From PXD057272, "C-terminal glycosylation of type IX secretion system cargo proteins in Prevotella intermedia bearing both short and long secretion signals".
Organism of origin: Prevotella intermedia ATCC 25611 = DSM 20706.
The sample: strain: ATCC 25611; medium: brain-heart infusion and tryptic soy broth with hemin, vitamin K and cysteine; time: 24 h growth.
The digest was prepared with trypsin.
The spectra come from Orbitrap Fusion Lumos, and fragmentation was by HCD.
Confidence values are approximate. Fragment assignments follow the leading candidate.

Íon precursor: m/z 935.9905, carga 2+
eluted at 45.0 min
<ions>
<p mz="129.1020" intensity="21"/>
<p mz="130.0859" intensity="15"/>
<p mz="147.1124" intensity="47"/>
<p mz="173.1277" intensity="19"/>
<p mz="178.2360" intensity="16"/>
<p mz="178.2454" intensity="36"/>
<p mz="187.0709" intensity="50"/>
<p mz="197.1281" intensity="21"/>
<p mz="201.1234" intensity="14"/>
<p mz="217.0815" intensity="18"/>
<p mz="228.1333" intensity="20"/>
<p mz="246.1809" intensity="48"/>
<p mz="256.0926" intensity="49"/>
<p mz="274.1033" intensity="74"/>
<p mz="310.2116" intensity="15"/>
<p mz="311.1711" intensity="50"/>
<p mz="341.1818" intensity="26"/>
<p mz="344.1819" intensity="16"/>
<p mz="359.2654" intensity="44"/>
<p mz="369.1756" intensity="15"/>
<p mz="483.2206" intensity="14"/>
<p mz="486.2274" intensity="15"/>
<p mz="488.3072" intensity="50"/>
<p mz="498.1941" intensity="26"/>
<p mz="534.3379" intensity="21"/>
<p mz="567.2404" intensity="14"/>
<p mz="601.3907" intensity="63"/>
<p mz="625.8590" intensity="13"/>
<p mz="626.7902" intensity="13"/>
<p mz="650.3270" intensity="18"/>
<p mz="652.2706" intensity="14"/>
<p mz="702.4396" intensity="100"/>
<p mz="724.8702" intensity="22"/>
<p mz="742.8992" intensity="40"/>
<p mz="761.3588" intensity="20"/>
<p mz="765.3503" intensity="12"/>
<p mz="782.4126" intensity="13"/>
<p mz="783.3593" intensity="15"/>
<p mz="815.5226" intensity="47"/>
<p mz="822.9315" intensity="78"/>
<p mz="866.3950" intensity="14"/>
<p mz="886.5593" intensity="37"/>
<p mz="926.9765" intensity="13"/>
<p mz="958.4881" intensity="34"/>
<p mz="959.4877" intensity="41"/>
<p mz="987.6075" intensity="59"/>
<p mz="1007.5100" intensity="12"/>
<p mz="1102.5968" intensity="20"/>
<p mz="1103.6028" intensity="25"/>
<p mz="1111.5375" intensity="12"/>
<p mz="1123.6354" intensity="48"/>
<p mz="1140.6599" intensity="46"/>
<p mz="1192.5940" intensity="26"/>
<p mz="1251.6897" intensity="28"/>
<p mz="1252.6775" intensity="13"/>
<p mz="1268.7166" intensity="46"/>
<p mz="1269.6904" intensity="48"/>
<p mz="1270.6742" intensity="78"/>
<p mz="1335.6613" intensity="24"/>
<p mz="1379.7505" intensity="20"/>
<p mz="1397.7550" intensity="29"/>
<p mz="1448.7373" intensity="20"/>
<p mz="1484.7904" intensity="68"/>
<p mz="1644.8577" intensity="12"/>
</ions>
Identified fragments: 147.1124 -> y1; 246.1809 -> y2; 359.2654 -> y3; 488.3072 -> y4; 601.3907 -> y5; 702.4396 -> y6; 815.5226 -> y7; 886.5593 -> y8; 987.6075 -> y9; 1140.6599 -> y10; 1268.7166 -> y11; 1397.7550 -> y12; 1484.7904 -> y13; 742.8992 -> y13^2; 187.0709 -> b2; 274.1033 -> b3; 129.1020 -> y1-H2O; 130.0859 -> y1-NH3; 1123.6354 -> y10-NH3; 1251.6897 -> y11-NH3; 625.8590 -> y11-H2O^2; 1379.7505 -> y12-H2O; 256.0926 -> b3-H2O; 369.1756 -> b4-H2O; 626.7902 -> b12-H2O^2; 926.9765 -> precursor-H2O^2; 173.1277 -> internal SL-CO; 201.1234 -> internal SL; 217.0815 -> internal ES; 344.1819 -> internal TLE; 498.1941 -> internal SEQH[Oxidation]
Match: GESLSEQH[Oxidation]TALTLEIVK
Conf.: 90%
Close rivals: nothing close
Modified residues: oxidation on H8
Elemental formula: C80H135N21O30
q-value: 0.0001
Order taken from the database: G1-E2